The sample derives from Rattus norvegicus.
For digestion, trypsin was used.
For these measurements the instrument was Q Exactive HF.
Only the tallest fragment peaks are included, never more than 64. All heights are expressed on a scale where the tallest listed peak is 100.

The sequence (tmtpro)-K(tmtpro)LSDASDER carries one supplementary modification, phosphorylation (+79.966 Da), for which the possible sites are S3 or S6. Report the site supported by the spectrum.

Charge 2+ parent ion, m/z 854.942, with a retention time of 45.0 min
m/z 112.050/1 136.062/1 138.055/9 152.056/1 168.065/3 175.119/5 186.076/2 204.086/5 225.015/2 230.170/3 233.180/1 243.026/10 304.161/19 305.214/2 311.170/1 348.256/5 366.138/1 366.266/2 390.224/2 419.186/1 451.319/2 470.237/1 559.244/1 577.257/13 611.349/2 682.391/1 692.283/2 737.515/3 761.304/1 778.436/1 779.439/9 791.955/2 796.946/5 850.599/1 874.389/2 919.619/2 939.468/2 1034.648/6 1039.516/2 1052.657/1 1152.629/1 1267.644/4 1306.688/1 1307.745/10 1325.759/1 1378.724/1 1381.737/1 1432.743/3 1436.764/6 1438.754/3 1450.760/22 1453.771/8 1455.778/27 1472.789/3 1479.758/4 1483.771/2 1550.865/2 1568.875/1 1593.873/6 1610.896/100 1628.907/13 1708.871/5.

Take y5 at 577.257 and y6 at 692.283: this evidence fits S3 and not S6. The residue carrying it is S3: (tmtpro)-K(tmtpro)LS(ph)DASDER.

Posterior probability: 98%
Labelled peaks:
y2	304.16
y5	577.26
b7-H3PO4	1307.75
b4-H3PO4	1034.65
y1	175.12
prec	1708.87
b1	737.52
y6	692.28
y8-H3PO4	874.39
intact tag	305.21
b3-H3PO4	919.62
b2	850.60
y3	419.19
y7-H3PO4	761.30
y5-H2O	559.24